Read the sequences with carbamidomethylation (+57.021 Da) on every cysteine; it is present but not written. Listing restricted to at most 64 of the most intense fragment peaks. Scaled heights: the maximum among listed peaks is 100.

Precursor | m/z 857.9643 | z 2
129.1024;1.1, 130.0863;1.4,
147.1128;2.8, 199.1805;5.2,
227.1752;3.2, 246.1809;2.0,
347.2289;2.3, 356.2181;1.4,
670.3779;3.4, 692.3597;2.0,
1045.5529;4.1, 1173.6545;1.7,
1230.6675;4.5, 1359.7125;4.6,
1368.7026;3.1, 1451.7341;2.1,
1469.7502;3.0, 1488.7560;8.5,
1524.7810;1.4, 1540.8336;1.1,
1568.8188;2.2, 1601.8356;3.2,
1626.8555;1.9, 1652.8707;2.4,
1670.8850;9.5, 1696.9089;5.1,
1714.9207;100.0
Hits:
* IIEEGPITVAPPETVK plus a sodium ion in place of a proton (+21.982 Da), site not determined (confidence 90%)
Peak annotations:
129.1024;1.1 y1-H2O, 130.0863;1.4 y1-NH3,
147.1128;2.8 y1, 199.1805;5.2 a2,
227.1752;3.2 b2, 246.1809;2.0 y2,
347.2289;2.3 y3, 356.2181;1.4 b3,
670.3779;3.4 unassigned, 692.3597;2.0 y6,
1045.5529;4.1 unassigned, 1173.6545;1.7 y11,
1230.6675;4.5 y12, 1359.7125;4.6 y13,
1368.7026;3.1 b13, 1451.7341;2.1 b14-H2O,
1469.7502;3.0 b14, 1488.7560;8.5 y14,
1524.7810;1.4 unassigned, 1540.8336;1.1 a15,
1568.8188;2.2 b15, 1601.8356;3.2 y15,
1626.8555;1.9 unassigned, 1652.8707;2.4 unassigned,
1670.8850;9.5 unassigned, 1696.9089;5.1 unassigned,
1714.9207;100.0 precursor

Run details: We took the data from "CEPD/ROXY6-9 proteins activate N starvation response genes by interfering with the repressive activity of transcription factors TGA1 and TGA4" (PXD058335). Sample organism: Arabidopsis thaliana. Sample details: strain: Col-0; material: root; treatment: biotin 150 µM, 1 h; extract: streptavidin pull-down of biotinylated proteins. The protease used was trypsin. The instrument was Q Exactive HF. Note that fragments of known charge are reported as if singly charged.